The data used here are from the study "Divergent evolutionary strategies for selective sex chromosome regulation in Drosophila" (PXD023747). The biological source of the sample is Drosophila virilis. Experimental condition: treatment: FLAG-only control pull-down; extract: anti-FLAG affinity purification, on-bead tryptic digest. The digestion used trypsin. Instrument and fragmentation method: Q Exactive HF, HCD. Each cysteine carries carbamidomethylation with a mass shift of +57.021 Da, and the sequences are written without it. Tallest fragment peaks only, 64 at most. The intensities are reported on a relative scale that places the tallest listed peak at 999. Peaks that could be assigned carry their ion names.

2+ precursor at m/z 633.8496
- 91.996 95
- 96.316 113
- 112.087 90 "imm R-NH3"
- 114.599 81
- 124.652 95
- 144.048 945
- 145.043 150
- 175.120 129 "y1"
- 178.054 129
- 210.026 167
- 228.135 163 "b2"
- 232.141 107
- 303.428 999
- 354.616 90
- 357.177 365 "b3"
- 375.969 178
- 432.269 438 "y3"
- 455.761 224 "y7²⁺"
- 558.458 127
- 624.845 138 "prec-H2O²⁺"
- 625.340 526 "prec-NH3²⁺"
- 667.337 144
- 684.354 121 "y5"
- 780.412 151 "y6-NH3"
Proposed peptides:
* LNEIIHDRTR [98%]
Molecular formula: C53H91N19O17; Theoretical neutral mass: 1265.6840 Da; Precursor error: +0.5 ppm; Cleavages seen: 5 of 9; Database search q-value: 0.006; Species: Drosophila virilis; Order taken from the database: L1-N2, H6-D7, R8-T9